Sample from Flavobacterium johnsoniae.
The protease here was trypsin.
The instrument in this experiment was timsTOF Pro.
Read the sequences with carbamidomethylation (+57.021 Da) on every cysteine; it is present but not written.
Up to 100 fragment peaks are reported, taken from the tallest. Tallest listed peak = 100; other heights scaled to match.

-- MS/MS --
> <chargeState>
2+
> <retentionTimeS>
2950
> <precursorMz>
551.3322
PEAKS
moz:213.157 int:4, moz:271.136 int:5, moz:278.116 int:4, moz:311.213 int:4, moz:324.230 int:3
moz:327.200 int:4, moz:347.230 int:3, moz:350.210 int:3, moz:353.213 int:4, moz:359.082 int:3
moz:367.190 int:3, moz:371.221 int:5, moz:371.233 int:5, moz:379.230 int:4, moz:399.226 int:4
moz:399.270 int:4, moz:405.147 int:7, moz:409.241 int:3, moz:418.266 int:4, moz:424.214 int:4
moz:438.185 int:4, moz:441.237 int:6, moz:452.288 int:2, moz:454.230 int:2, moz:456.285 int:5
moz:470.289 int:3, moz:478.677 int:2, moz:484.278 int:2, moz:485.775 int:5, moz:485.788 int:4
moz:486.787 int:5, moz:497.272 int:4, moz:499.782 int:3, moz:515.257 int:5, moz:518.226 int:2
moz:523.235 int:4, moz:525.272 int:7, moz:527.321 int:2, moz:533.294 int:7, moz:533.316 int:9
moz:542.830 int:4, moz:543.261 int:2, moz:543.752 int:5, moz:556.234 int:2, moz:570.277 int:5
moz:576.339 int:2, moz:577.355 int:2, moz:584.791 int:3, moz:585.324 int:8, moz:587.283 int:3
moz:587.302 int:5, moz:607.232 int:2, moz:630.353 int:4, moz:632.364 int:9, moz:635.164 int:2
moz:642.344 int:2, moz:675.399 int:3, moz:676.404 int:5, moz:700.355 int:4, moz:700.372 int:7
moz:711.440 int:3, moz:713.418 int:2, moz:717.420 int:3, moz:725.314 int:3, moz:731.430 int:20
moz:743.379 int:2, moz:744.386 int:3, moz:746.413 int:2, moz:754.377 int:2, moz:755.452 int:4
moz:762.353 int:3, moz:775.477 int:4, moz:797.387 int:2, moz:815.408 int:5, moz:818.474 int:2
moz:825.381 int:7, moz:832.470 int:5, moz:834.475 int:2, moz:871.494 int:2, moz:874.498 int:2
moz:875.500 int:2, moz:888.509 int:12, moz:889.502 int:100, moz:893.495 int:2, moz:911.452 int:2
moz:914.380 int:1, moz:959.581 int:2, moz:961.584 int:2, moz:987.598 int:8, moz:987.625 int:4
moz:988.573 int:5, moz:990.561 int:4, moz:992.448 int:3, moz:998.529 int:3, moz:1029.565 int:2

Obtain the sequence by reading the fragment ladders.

The precursor m/z of 551.3322 at charge 2+ translates to a neutral mass of 1100.650 Da.

In the y series, reading runs from the C-terminus and begins at water plus a proton (19.018):
y? 347.230: +328.212 = a stretch of undetermined residues
y? 418.266: +71.036 = A
y? 533.294: +115.028 = D
y? 632.364: +99.070 = V
y? 731.430: +99.066 = V
y? 832.470: +101.040 = T
y? 889.502: +57.032 = G
y? 988.573: +99.071 = V
What is left from the last y ion to MH+: 113.08 = L/I

b-ion ladder, read starting at the N-terminus, from a single proton (1.007):
b2 213.157: +212.150 = a mass that would fit L/I + V
b4 371.233: +158.076 = a mass that would fit A + S, or G + T
b5 470.289: +99.056 = V

Together the steps give LVGTVVDA{328.212}, with each open stretch written as its mass. L stands for leucine or isoleucine, which have the same mass.

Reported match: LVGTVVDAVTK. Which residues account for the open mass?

328.212: VTK, 328.211 by calculation
The whole peptide comes to 1100.644 Da, against 1100.650 measured.

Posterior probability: 99%
Annotated peaks: y9 at 889.50, y7 at 731.43, y6 at 632.36, y5 at 533.29, y10 at 988.57, b4 at 371.23, y8 at 832.47, b4-H2O at 353.21, b2 at 213.16, y10-H2O 2+ at 485.79, y4 at 418.27, y3 at 347.23, b5 at 470.29, y7-H2O at 713.42, b5-H2O at 452.29, y9-H2O at 871.49